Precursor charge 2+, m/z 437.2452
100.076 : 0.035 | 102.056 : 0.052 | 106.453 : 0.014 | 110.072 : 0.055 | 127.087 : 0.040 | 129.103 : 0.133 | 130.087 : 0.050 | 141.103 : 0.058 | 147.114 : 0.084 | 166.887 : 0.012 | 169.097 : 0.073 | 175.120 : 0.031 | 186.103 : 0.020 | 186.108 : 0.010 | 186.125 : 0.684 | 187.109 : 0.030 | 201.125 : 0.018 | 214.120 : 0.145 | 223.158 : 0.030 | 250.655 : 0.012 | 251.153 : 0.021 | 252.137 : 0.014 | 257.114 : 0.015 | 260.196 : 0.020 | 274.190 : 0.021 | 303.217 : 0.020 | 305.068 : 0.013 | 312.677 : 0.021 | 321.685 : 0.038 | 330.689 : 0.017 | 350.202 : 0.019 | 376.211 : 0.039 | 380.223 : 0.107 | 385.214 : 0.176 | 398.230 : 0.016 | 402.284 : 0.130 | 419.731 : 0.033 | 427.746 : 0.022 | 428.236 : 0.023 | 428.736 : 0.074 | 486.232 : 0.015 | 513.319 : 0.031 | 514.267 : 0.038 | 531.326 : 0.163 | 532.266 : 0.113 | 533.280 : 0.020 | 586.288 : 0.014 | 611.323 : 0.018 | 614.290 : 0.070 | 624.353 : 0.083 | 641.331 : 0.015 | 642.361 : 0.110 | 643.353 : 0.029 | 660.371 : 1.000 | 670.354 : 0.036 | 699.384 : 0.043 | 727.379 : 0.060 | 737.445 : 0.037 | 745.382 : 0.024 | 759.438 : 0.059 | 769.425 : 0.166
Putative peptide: NVEEVRK, probability 99%
Modified residues: none
Molecular formula: C36H64N12O13
Precursor error: +4.9 ppm
Matched intensity: 68%
Cleavages seen: 6 of 6
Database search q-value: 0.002
From protein: Heterodisulfide reductase subunit A (SAMN02745219_00975, A0A1M6DMM5)
Position in protein: 20-26
Precursor neutral mass: 872.476 Da
Termini: one end was not made by the enzyme
Residues the ladder does not order: none
Fragment annotation:
| m/z | ion |
|---|---|
| 102.056 | imm(E) |
| 129.103 | y1-H2O |
| 130.087 | y1-NH3 |
| 147.114 | y1 |
| 186.125 | a2 |
| 214.120 | b2 |
| 303.217 | y2 |
| 321.685 | y5-H2O(2+) |
| 330.689 | y5(2+) |
| 380.223 | y6(2+) |
| 402.284 | y3 |
| 428.236 | parent-H2O(2+) |
| 428.736 | parent-NH3(2+) |
| 513.319 | y4-H2O |
| 514.267 | internal EEVR |
| 531.326 | y4 |
| 642.361 | y5-H2O |
| 643.353 | y5-NH3 |
| 660.371 | y5 |
| 699.384 | a6 |
| 727.379 | b6 |
| 759.438 | y6 |

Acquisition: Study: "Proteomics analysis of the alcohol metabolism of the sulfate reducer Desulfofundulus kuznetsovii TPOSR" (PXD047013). The sample was obtained from Desulfofundulus sp. TPOSR. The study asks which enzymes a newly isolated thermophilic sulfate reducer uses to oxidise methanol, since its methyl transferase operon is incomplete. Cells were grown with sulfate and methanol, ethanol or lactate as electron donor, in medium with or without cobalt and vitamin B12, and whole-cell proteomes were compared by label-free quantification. Cell pellets sonicated in Tris-HCl, reduced (DTT), denatured (urea), alkylated (acrylamide), protein aggregation capture on magnetic beads, trypsin digestion, C8 cleanup; nanoLC C18 50 min gradient, Orbitrap Exploris 480 MS/MS, label-free quantification. Enzyme used for proteolysis: trypsin. Spectra were recorded on Orbitrap Exploris 480 using HCD fragmentation.